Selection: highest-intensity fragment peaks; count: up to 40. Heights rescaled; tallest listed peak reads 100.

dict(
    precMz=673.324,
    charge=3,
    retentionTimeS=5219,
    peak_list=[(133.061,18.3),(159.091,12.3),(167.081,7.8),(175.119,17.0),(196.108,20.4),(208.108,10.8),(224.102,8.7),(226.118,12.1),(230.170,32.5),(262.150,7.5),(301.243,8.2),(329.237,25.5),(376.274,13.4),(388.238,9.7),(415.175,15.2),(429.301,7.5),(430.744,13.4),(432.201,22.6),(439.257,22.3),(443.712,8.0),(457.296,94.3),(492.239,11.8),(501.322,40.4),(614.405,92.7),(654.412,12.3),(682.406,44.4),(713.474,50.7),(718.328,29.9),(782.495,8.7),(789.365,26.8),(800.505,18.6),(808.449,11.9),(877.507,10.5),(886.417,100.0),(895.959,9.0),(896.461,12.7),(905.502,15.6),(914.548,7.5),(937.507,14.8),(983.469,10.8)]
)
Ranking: {"(tmt)-VQPQWS(ph)PPAGTQPC(cam)R": 0.99}
Matched intensity: 55%; Backbone bonds with an ion: 9 of 14; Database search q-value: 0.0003; Protein match: Cysteine--tRNA ligase, cytoplasmic (CARS1, P49589); Protein positions: 14-28; Measured neutral mass: 2016.950 Da
Labelled peaks: 159.09 imm W, 175.12 y1, 226.12 internal QP, 230.17 intact tag, 301.24 a1, 329.24 b1, 415.18 y3-NH3, 429.30 a2, 432.20 y3, 443.71 y8++, 457.30 b2, 492.24 y9++, 654.41 a4, 682.41 b4, 718.33 y6, 789.37 y7, 886.42 y8, 937.51 b6-H3PO4, 983.47 y9

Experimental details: The biological material was derived from Homo sapiens. Recorded for this sample: material: cells; medium: IMDM with GlutaMAX and 10% fetal bovine serum; extract: pSer/pThr phosphopeptides (Ti4+-IMAC). Protease for the digest: trypsin. The mass spectrometer used was Q Exactive Plus, with HCD as the fragmentation method.